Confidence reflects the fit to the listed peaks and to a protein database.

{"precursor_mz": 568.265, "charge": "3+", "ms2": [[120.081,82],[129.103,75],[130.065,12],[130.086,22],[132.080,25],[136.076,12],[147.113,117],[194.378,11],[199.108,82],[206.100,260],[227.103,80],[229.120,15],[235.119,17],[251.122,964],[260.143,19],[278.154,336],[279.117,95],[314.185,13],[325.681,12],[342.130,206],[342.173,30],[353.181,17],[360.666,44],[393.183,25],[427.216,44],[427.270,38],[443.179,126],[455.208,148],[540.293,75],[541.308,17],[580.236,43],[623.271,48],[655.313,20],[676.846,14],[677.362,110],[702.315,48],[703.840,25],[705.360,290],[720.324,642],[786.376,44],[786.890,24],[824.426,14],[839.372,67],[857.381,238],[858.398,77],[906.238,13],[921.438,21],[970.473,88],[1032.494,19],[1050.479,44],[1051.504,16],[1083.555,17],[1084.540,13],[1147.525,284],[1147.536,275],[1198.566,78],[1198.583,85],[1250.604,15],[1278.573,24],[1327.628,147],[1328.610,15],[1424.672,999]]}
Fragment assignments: 147.113 y1 +K, 278.154 y2 +M, 393.183 y3 +D, 623.271 y5 +TE, 720.324 y6 +P, 360.666 y6^2, 857.381 y7 +H, 970.473 y8 +L, 1083.555 y9 +L, 1198.583 y10 +D, 1327.628 y11 +E, 1424.672 y12 +P, 786.376 y13^2 +F, 279.117 b2 +MF, 129.103 y1-H2O, 130.086 y1-NH3, 260.143 y2-H2O, 702.315 y6-H2O, 839.372 y7-H2O, 655.313 y11-H2O^2, 703.840 y12-H2O^2, 251.122 a2, 199.108 PT internal, 227.103 PE internal, 229.120 DL internal, 235.119 HP internal, 342.130 PED internal, 443.179 PTED internal, 705.360 PEDLLH internal, 120.081 imm F
Best match: MFPEDLLHPTEDMK
Reliability: 99%
Modifications: none
Calculated monoisotopic mass: 1701.7742 Da
Cleavages seen: 12 of 13
From protein: Sortilin-related receptor (LOC113495973, A0A7E5VR08)

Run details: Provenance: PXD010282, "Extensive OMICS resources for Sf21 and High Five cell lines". Species in the dataset: Spodoptera frugiperda and Trichoplusia ni. Experimental condition: strain: High Five; material: cells; extract: tryptic peptides, high pH reversed-phase prefractionated; method: MaxQuant Andromeda peak list, HCD FTMS. The enzyme used for digestion was trypsin. The software merged each recognised isotope cluster into one peak at charge 1.